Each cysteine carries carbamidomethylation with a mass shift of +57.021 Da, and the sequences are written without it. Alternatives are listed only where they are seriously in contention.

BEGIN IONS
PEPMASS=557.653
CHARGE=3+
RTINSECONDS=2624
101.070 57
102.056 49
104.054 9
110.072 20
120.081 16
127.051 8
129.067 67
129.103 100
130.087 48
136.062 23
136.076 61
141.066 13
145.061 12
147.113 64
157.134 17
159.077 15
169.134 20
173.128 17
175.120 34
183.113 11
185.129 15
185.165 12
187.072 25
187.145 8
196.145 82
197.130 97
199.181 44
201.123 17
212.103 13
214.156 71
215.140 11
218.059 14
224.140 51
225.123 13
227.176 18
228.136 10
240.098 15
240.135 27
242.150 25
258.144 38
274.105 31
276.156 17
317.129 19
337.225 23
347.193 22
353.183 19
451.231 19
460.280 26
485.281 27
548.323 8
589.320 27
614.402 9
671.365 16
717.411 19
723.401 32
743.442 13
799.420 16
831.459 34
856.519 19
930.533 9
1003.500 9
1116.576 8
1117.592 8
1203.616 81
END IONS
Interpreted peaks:
147.113: y1
276.156: y2
347.193: y3
460.280: y4
589.320: y5
717.411: y6
831.459: y7
930.533: y8
1203.616: y11
242.150: b2
129.103: y1-H2O
130.087: y1-NH3
258.144: y2-H2O
224.140: b2-H2O
225.123: b2-NH3
337.225: b3-H2O
723.401: b7-H2O
101.070: a1
214.156: a2
274.105: int SGE
102.056: E immonium
Possible sequences:
- QIILSGEVNKELAEK, probability 0.70
- QILLSGEVNKELAEK, probability 0.25
Leucine and isoleucine cannot be told apart here.

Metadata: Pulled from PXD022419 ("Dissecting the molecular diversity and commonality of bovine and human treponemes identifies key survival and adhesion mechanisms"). Sample conditions: organism: Treponema sp. T19; material: cell pellet. The protein sample was treated with trypsin for digestion. Measurements were performed with Q Exactive as the instrument.